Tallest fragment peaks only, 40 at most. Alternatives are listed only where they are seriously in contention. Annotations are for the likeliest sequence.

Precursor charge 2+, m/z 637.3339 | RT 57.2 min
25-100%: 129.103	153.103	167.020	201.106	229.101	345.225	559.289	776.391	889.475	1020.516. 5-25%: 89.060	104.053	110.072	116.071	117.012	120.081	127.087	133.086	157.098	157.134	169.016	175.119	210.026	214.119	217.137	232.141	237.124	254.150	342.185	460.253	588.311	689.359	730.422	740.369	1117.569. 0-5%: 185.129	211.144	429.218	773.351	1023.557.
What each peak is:
y1	175.119
y2	232.141
y3	345.225
y4	460.253
y5	588.311
y6	689.359
y7	776.391
y8	889.475
y9	1020.516
y10	1117.569
y10^2	559.289
b1	157.098
b2	254.150
a1	129.103
internal-PM-28	201.106
internal-PM	229.101
internal-PMI	342.185
internal-PMIS	429.218
Imm-M	104.053
Best match: (carb)-IPMISTQDIGR, 80%
Measured neutral mass: 1272.653 Da

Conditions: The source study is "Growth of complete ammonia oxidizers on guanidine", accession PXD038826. Material from Candidatus Nitrospira inopinata was analysed. Digested with trypsin. For these measurements the instrument was Q Exactive HF and fragmentation was done by HCD.